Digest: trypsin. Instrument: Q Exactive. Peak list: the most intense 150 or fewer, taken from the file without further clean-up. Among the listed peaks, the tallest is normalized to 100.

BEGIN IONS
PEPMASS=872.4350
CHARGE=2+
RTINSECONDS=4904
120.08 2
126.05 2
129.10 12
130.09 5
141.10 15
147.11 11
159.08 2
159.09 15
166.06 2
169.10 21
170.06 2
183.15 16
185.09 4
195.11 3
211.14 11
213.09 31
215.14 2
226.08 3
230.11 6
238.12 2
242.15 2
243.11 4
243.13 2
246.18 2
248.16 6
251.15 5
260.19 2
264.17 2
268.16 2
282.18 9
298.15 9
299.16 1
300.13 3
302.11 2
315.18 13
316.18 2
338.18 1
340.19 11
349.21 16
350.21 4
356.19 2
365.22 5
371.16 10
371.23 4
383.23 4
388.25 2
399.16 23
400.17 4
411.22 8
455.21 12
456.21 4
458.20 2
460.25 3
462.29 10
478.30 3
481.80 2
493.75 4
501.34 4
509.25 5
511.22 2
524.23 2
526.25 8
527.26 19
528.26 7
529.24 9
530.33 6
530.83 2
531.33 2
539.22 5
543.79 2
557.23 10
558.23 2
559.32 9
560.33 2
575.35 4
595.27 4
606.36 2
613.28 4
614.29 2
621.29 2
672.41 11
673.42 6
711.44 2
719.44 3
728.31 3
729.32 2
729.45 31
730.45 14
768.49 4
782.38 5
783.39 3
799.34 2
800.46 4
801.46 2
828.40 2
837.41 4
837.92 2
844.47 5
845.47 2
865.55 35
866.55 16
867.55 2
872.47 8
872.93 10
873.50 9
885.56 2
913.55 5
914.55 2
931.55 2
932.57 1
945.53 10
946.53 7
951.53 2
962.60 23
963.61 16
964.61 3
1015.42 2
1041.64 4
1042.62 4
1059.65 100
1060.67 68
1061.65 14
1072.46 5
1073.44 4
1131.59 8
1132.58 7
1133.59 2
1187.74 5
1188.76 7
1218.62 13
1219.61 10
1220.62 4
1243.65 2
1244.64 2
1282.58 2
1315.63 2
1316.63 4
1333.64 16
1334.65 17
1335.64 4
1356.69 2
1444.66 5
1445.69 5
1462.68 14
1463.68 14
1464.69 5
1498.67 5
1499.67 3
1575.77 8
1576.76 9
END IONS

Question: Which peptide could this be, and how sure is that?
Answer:
1) APLEDSADTDGPLLTTK 99%

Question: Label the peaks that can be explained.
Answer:
| m/z | ion |
|---|---|
| 729.45 | y7 |
| 169.10 | b2 |
| 1334.65 | y13 iso1 |
| 349.21 | y3 |
| 1333.64 | y13 |
| 141.10 | a2 |
| 1463.68 | y14 iso1 |
| 1462.68 | y14 |
| 730.45 | y7 iso1 |
| 1218.62 | y12 |
| 129.10 | y1-18 |
| 455.21 | int(PLED) |
| 340.19 | int(PLE) |
| 147.11 | y1 |
| 945.53 | y9 |
| 1219.61 | y12 iso1 |
| 462.29 | y4 |
| 282.18 | b3 |
| 526.25 | b5 |
| 1131.59 | y11 |
| 411.22 | b4 |
| 1575.77 | y15 |
| 946.53 | y9 iso1 |
| 1132.58 | y11 iso1 |
| 248.16 | y2 |
| 1464.69 | y14 iso2 |
| 130.09 | y1-17 |
| 1444.66 | y14-18 |
| 844.47 | y8 |
| 350.21 | y3 iso1 |
| 456.21 | int(PLED) iso1 |
| 613.28 | b6 |
| 383.23 | a4 |
| 1220.62 | y12 iso2 |
| 595.27 | b6-18 |
| 1316.63 | y13-17 |
| 1015.42 | b10 |
| 1315.63 | y13-18 |
| 264.17 | b3-18 |
| 845.47 | y8 iso1 |
| 614.29 | b6 iso1 |
| 268.16 | int(GPL) |
| 1282.58 | b13 |
| 799.34 | b8 |
| 828.40 | y16-17(2+) |
| 1133.59 | y11 iso2 |
| 711.44 | y7-18 |
Looks chimeric with: ASPDWKPPPPAVIQLK (2+, m/z 872.49): b2 159.08, y2 260.19, y3 388.25, y4 501.34, y7 768.49, b7 782.38, y8 865.55, y9 962.60, y10 1059.65, y11 1187.74